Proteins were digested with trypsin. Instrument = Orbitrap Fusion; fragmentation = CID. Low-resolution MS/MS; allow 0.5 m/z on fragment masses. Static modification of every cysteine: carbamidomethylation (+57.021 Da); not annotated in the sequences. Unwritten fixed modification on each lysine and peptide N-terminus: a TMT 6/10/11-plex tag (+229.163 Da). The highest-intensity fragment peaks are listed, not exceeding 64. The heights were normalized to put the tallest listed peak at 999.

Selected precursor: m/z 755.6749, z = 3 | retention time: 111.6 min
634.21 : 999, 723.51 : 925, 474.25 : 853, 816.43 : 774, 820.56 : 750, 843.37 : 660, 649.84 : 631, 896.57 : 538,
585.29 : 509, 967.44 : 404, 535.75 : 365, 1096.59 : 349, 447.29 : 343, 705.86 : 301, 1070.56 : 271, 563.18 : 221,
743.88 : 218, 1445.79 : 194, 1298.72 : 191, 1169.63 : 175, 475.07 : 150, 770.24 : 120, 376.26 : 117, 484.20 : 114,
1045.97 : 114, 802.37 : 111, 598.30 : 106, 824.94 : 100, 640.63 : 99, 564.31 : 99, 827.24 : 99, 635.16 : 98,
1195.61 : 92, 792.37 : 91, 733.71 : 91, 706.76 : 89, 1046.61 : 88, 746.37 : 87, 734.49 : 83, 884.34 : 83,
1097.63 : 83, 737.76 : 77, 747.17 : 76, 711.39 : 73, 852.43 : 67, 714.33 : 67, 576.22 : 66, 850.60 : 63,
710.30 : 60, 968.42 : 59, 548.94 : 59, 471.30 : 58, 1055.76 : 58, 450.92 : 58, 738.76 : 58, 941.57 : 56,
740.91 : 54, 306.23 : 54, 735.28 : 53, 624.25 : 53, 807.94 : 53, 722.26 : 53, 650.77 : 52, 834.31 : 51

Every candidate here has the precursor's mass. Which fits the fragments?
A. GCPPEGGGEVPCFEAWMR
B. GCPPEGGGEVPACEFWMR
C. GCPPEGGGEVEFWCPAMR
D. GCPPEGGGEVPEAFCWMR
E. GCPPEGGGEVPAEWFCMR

Candidate C.

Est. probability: 0.99
Fragment assignments:
mz,ion
306.23,y2
447.29,b2
474.25,y4
475.07,y4 13C
484.20,y7^2+
535.75,b9^2+
548.94,y8^2+
585.29,b10^2+
598.30,y9^2+
634.21,y5
635.16,y5 13C
649.84,b11^2+
714.33,b12-18^2+
723.51,b12^2+
770.24,b5
802.37,y6-18
816.43,b13^2+
820.56,y6
827.24,b6
852.43,y15-18^2+
884.34,b7
896.57,b14^2+
941.57,b8
967.44,y7
968.42,y7 13C
1045.97,b17^2+
1070.56,b9
1096.59,y8
1097.63,y8 13C
1169.63,b10
1195.61,y9
1298.72,b11
1445.79,b12